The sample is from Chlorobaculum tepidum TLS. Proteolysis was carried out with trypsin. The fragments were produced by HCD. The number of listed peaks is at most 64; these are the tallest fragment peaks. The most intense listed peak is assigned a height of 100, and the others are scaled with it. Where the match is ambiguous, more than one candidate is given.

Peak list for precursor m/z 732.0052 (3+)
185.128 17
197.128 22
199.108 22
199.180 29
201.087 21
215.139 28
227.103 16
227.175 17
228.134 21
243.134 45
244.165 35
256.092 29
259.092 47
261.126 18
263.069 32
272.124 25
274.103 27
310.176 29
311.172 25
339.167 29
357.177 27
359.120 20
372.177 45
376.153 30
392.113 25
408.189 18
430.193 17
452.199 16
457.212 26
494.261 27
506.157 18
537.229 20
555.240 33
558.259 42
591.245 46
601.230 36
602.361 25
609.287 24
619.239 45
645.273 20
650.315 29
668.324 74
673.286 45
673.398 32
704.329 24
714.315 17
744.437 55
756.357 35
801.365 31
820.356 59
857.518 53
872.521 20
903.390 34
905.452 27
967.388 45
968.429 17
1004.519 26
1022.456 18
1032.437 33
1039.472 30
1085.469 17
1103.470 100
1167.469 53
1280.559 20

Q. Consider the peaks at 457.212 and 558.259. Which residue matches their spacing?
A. Here the gap is 101.047, a match for threonine (T) with its residue mass of 101.048.

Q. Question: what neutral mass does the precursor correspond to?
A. The calculation (m/z − 1.00728) × 3 returns 2192.994 Da.

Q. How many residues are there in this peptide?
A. 19 residues in total.

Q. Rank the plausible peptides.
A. GVDSAIEELIAEM(+15.99)FDTM(+15.99)YK, 0.99

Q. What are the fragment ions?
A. 272.12 -> b3, 310.18 -> y2, 430.19 -> b5, 457.21 -> y3, 494.26 -> y4-CH4SO, 558.26 -> y4, 609.29 -> y5-CH4SO, 673.29 -> y5, 756.36 -> y6-CH4SO, 801.37 -> b8, 820.36 -> y6, 903.39 -> y7-CH4SO, 967.39 -> y7, 1032.44 -> y8-CH4SO, 1103.47 -> y9-CH4SO, 1167.47 -> y9, 1280.56 -> y10

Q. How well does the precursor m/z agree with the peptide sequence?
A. Against the calculated m/z of 732.0025, the error is +3.7 ppm.

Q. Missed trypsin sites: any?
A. The peptide contains none.